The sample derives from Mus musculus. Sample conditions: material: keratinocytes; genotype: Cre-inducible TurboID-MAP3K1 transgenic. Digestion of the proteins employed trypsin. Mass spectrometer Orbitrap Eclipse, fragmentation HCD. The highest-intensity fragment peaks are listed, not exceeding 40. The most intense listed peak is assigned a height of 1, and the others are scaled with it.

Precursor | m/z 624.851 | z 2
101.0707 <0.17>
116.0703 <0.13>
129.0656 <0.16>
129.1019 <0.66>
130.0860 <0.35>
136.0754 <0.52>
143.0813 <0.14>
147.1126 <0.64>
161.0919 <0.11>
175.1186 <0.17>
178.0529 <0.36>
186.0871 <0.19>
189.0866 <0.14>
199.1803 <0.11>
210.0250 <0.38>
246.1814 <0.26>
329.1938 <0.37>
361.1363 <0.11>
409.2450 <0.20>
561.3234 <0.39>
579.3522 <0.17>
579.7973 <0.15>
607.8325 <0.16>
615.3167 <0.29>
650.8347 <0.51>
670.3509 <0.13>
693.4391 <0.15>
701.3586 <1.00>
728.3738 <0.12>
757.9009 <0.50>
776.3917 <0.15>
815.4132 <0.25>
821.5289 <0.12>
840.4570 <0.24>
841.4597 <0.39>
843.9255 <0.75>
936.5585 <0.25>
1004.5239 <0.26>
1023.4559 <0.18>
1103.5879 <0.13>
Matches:
1. GAGQDKLGIYVK: 99%
Mods: none
Formula: C56H93N15O17
Monoisotopic mass: 1247.6874 Da
Matched intensity: 32%
Protein's organism: Mus musculus
Measured neutral mass: 1247.687 Da
Peak labels:
* 129.1019 = y1-H2O
* 147.1126 = y1
* 136.0754 = imm. Y
* 130.0860 = y1-NH3
* 246.1814 = y2
* 840.4570 = b9
* 409.2450 = y3
* 186.0871 = b3
* 101.0707 = a2
* 579.3522 = y5
* 129.0656 = b2
* 670.3509 = b7